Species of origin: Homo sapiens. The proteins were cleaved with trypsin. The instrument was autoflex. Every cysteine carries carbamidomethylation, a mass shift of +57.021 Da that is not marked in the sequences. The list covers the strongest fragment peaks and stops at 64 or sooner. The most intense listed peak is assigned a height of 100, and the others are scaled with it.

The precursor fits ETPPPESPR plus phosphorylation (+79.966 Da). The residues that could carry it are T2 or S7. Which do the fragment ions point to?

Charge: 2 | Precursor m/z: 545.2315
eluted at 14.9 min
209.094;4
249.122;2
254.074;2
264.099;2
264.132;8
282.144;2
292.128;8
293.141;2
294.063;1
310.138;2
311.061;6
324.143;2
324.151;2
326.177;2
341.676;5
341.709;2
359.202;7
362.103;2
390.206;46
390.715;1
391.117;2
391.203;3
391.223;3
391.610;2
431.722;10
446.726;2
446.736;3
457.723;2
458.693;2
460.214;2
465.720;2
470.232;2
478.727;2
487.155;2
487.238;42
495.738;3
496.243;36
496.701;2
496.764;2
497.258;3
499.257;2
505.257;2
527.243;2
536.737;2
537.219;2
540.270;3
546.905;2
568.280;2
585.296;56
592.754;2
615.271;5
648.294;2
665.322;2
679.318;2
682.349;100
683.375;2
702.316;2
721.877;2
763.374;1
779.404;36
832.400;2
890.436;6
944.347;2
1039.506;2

The modification is assigned to T2: ET[Phospho]PPPESPR. Evidence: y(7)²⁺ at 390.206, y(5) at 585.296 and y(6) at 682.349. Fits T2. Does not fit S7.

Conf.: high, 99%
Ions assigned:
310.138	b(3)-H3PO4
311.061	b(2)
324.151	int. PPE
341.676	y(6)²⁺
359.202	y(3)
390.206	y(7)²⁺
431.722	y(8)-H3PO4²⁺
470.232	y(4)-H2O
487.155	b(4)-H2O
496.243	precursor-H3PO4²⁺
568.280	y(5)-NH3
585.296	y(5)
665.322	y(6)-NH3
682.349	y(6)
779.404	y(7)